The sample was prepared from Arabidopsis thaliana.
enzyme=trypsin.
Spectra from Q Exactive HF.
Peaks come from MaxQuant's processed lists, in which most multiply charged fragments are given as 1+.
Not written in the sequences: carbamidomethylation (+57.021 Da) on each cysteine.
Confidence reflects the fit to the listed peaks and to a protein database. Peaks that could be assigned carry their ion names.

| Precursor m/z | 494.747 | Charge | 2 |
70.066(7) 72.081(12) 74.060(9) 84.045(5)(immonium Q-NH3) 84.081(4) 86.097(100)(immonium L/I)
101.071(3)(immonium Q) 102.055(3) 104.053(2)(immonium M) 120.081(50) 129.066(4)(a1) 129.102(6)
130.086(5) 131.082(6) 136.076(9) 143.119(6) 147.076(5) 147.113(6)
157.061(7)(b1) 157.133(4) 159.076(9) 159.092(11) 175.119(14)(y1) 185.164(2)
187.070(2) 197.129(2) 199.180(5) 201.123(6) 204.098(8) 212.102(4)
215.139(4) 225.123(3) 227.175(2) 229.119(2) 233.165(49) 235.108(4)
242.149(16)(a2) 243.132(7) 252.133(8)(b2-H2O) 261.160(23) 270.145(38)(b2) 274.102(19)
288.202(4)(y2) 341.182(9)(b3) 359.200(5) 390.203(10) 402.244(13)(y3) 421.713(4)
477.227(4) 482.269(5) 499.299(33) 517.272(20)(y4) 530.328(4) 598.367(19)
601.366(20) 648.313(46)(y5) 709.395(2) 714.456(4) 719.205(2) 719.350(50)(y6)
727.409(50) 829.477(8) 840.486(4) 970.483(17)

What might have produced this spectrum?
(fo)-QLAMDNIR (strong, 90%)

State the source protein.
Phragmoplastin DRP1A (DRP1A, P42697), residues 380 to 387 (shared; other genes: 1).